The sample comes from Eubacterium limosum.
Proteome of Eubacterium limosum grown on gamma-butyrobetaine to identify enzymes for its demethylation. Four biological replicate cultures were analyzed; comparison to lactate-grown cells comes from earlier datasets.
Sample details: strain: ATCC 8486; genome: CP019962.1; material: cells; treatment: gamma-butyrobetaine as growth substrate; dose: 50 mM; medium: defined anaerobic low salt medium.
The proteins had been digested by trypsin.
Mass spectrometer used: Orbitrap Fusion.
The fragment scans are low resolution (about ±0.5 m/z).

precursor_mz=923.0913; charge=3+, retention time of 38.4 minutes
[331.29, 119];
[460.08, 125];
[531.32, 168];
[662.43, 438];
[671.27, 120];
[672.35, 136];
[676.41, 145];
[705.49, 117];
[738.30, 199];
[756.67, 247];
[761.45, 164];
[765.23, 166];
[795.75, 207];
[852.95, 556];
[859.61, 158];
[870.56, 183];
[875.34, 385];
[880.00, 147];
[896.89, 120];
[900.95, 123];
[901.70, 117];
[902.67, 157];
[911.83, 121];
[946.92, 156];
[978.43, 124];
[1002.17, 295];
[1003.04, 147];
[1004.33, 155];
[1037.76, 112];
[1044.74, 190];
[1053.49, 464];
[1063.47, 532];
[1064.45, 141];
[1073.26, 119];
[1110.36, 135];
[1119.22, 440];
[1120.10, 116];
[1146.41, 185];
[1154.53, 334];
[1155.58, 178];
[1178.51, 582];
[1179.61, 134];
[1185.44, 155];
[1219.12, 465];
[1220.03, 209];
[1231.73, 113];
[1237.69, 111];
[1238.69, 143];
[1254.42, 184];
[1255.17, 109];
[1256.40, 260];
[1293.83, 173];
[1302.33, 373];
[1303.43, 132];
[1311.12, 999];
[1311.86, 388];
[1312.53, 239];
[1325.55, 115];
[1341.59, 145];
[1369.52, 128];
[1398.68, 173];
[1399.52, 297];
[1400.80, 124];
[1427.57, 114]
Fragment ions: 1311.12 is b25^2; 1178.51 is y11; 852.95 is b16^2; 1063.47 is y10; 1219.12 is b23^2; 1053.49 is b20^2; 1119.22 is b21^2; 662.43 is y6; 875.34 is y8; 1154.53 is b22^2; 1002.17 is y19^2; 1256.40 is b12; 756.67 is y14^2; 795.75 is b15^2; 1254.42 is b24^2; 1398.68 is y13; 531.32 is y5; 765.23 is b7; 761.45 is y7; 946.92 is b18^2; 1185.44 is b11; 1004.33 is b19^2; 1341.59 is y12; 676.41 is b13-H2O^2 or b6-H2O; 1064.45 is y10 isotope; 1179.61 is y11 isotope; 1369.52 is b13; 460.08 is y4; 900.95 is y17^2; 671.27 is y12^2; 1073.26 is y21^2; 331.29 is y3; 1037.76 is y20^2
Putative IDs:
1. DKYSEAAN(deam)SFAALGYDGMNVMAEAIK, good, 95%
PTMs: deamidation on N8 | Molecular formula: C120H183N29O42S2 | Mass error: +0.1 ppm | Intensity explained: 63% | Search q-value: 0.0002 | Measured neutral mass: 2766.252 Da